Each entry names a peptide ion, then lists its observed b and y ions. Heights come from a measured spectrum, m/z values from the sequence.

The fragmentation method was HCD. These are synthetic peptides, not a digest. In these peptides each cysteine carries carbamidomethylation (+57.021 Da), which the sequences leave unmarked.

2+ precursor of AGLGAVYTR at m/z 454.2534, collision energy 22
129.066 (3) [b2+]
175.119 (2) [y1+]
242.150 (18) [b3+]
276.167 (5) [y2+]
299.171 (11) [b4+]
370.208 (15) [b5+]
390.224 (29) [y7++]
418.735 (6) [y8++]
439.230 (34) [y3+]
469.277 (9) [b6+]
538.298 (41) [y4+]
609.336 (25) [y5+]
632.340 (1) [b7+]
666.357 (100) [y6+]
779.441 (6) [y7+]
836.462 (6) [y8+]

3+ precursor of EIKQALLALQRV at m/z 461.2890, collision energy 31
243.134 (1) [b2+]
258.169 (7) [y4++]
274.187 (5) [y2+]
293.687 (2) [y5++]
342.208 (3) [b6++]
350.229 (2) [y6++]
371.229 (1) [b3+]
402.246 (42) [y3+]
442.290 (5) [y8++]
499.287 (3) [b4+]
515.330 (62) [y4+]
570.325 (17) [b5+]
586.367 (100) [y5+]
683.409 (16) [b6+]
699.451 (43) [y6+]
796.493 (2) [b7+]
812.535 (1) [y7+]
867.530 (1) [b8+]
883.572 (1) [y8+]
1011.631 (1) [y9+]

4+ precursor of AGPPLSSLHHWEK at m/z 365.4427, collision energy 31
129.066 (39) [b2+]
147.113 (69) [y1+]
226.119 (68) [b3+]
276.155 (24) [y2+]
300.150 (15) [y4++]
323.171 (100) [b4+]
368.680 (56) [y5++]
411.884 (5) [y10+++]
425.222 (33) [y6++]
436.255 (20) [b5+]
462.235 (53) [y3+]
463.242 (14) [y12+++]
468.738 (28) [y7++]
512.254 (46) [y8++]
568.796 (14) [y9++]
599.294 (96) [y4+]
617.322 (22) [y10++]
736.353 (41) [y5+]
849.437 (17) [y6+]
936.469 (9) [y7+]
1023.501 (28) [y8+]
1136.585 (10) [y9+]

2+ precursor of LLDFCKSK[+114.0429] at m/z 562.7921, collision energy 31
227.175 (20) [b2+]
261.156 (4) [y1+]
342.202 (11) [b3+]
392.195 (3) [y5++]
449.708 (3) [y6++]
476.283 (11) [y3+]
506.250 (3) [y7++]
636.313 (19) [y4+]
783.382 (30) [y5+]
898.409 (100) [y6+]
1011.493 (20) [y7+]

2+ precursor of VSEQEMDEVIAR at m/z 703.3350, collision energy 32
175.119 (29) [y1+]
187.108 (22) [b2+]
246.156 (30) [y2+]
359.240 (30) [y3+]
444.209 (5) [b4+]
458.309 (26) [y4+]
573.251 (6) [b5+]
587.351 (46) [y5+]
702.378 (68) [y6+]
833.419 (100) [y7+]
962.461 (91) [y8+]
1090.520 (42) [y9+]
1219.562 (22) [y10+]
1306.594 (19) [y11+]

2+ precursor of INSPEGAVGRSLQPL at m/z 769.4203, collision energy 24
132.102 (1) [y1+]
228.134 (10) [b2+]
229.155 (100) [y2+]
315.166 (11) [b3+]
357.213 (4) [y3+]
541.262 (3) [b5+]
591.317 (1) [b12++]
612.341 (28) [y12++]
655.347 (19) [b13++]
655.857 (23) [y13++]
669.320 (2) [b7+]
703.873 (3) [b14++]
712.878 (2) [y14++]
713.430 (2) [y6+]
768.389 (4) [b8+]
770.452 (14) [y7+]
869.520 (7) [y8+]
940.557 (2) [y9+]
981.511 (2) [b10+]
997.579 (5) [y10+]
1126.621 (2) [y11+]
1181.627 (8) [b12+]
1223.674 (11) [y12+]
1309.686 (50) [b13+]
1310.706 (24) [y13+]

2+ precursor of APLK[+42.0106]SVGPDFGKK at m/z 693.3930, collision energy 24
147.113 (14) [y1+]
169.097 (14) [b2+]
275.208 (3) [y2+]
282.181 (9) [b3+]
332.229 (10) [y3+]
452.287 (45) [b4+]
479.298 (51) [y4+]
539.319 (17) [b5+]
552.806 (26) [y10++]
609.348 (43) [y11++]
638.387 (22) [b6+]
657.874 (100) [y12++]
691.377 (24) [y6+]
695.409 (16) [b7+]
748.399 (59) [y7+]
847.467 (22) [y8+]
907.488 (38) [b9+]
934.499 (84) [y9+]
1054.557 (8) [b10+]
1104.605 (31) [y10+]
1111.578 (9) [b11+]
1217.689 (23) [y11+]
1239.673 (17) [b12+]

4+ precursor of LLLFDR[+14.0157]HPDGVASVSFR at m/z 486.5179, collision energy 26
175.119 (7) [y1+]
205.113 (6) [y3++]
227.175 (7) [b2+]
254.648 (2) [y4++]
322.187 (13) [y2+]
340.259 (1) [b3+]
409.219 (100) [y3+]
479.261 (2) [b13+++]
508.288 (14) [y4+]
561.309 (5) [b9++]
572.965 (4) [y15+++]
589.819 (17) [b10++]
590.318 (12) [b16+++]
595.320 (12) [y5+]
602.355 (2) [b5+]
610.660 (2) [y16+++]
639.354 (37) [b11++]
666.357 (4) [y6+]
674.872 (44) [b12++]
718.388 (36) [b13++]
909.531 (6) [b7+]

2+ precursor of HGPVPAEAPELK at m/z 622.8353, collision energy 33
147.113 (26) [y1+]
195.088 (100) [b2+]
260.197 (40) [y2+]
344.674 (3) [b7++]
380.193 (6) [b8++]
389.239 (3) [y3+]
391.209 (45) [b4+]
427.735 (18) [y8++]
428.719 (2) [b9++]
486.292 (48) [y4+]
488.262 (1) [b5+]
554.306 (2) [y11++]
557.329 (21) [y5+]
559.299 (4) [b6+]
686.372 (6) [y6+]
688.341 (15) [b7+]
757.409 (4) [y7+]
759.378 (30) [b8+]
854.462 (65) [y8+]
856.431 (1) [b9+]
953.530 (4) [y9+]
985.474 (26) [b10+]
1050.583 (31) [y10+]
1098.558 (9) [b11+]
1107.604 (25) [y11+]

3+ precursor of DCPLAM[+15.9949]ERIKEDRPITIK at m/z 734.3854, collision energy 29
147.113 (17) [y1+]
260.197 (4) [y2+]
276.065 (32) [b2+]
364.245 (2) [y6++]
373.118 (3) [b3+]
421.758 (4) [y7++]
486.202 (2) [b4+]
486.280 (1) [y8++]
571.381 (2) [y5+]
684.920 (2) [y11++]
727.482 (6) [y6+]
822.959 (5) [y13++]
842.509 (2) [y7+]
858.477 (19) [y14++]
915.019 (13) [y15++]
963.546 (100) [y16++]
971.480 (3) [b16++]
1028.022 (5) [b17++]